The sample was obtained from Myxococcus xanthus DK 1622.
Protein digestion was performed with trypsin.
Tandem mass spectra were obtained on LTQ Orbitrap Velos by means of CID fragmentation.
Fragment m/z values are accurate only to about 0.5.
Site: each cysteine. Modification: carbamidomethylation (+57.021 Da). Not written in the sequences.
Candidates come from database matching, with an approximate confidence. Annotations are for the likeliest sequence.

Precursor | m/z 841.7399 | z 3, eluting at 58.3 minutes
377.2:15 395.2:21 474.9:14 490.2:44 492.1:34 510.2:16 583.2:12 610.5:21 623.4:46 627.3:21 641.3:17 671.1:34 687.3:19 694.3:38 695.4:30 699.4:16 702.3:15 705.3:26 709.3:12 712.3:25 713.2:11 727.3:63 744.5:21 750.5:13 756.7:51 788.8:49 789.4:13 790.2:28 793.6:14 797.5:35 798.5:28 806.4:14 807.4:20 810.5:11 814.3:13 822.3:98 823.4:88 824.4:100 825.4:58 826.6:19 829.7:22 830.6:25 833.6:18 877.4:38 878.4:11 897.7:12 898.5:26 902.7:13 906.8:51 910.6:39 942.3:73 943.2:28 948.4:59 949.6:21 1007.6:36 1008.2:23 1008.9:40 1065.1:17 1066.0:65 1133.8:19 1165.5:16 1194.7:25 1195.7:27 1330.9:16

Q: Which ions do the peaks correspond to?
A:
- 377.2: b3-H2O
- 395.2: b3
- 490.2: y4
- 492.1: b4-H2O
- 510.2: b4
- 641.3: b5
- 671.1: y12++
- 694.3: b6-H2O
- 702.3: y6
- 712.3: b6
- 713.2: b6 isotope
- 744.5: y13++
- 822.3: b7-H2O
- 824.4: b15-H2O++
- 833.6: b15++ or y15-H2O++
- 906.8: y16++
- 942.3: y17++
- 1007.6: y18++
- 1065.1: y19++
- 1133.8: y20++
- 1165.5: b10-H2O

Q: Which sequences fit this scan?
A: EQHDMAQPVFSPAVQRPDEVSR
Conf.: 99%

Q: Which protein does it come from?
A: Uncharacterized protein (MXAN_6116, Q1CZC2), residues 311 to 332.

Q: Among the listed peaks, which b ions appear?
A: b3, b4, b5 and b6.

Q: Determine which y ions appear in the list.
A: y4, y6, y12, y13, y16, y17, y18, y19 and y20.

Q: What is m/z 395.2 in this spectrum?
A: m/z 395.2 is labelled b3, which refers to the first 3 residues (EQH), charge 1+.